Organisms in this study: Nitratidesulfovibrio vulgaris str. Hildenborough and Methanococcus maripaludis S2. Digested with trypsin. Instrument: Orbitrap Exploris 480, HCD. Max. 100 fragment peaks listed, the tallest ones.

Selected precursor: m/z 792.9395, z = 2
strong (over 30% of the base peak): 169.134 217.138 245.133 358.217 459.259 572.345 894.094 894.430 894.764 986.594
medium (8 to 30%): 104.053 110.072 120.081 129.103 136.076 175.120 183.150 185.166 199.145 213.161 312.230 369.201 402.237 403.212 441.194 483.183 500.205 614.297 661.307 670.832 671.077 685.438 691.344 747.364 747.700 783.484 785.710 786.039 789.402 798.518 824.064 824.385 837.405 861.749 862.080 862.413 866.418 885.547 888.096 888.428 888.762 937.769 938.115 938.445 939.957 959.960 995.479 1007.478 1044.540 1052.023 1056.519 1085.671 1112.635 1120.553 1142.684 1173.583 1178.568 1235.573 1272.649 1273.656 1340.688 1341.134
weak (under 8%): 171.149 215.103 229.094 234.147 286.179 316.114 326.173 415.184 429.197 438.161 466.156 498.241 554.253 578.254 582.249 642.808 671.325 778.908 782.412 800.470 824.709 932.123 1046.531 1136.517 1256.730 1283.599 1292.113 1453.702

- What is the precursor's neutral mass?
  Neutral mass: 1583.864 Da; formula: (m/z − 1.00728) × 2.

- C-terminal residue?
  K = lysine.

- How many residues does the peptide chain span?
  16 residues long.

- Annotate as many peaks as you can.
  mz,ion
129.103,y1-H2O
215.103,b2
234.147,y2
402.237,y4
459.259,y5
483.183,b5-NH3
500.205,b5
572.345,y6
582.249,b6-NH3
685.438,y7
798.518,y8
885.547,y9
986.594,y10
1085.671,y11
1142.684,y12
1256.730,y13

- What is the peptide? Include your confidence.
  VDNNGVTSLIIGPASK, 99%
Likely also present: LMLMPLDDHLAHRGDGIFESMKYEHGR [z=4] - y1 175.120, b2 245.133, b3 358.217, y3 369.201, y5 661.307, y6 789.402, y8 1007.478, y9 1136.517, y10 1283.599, y12 1453.702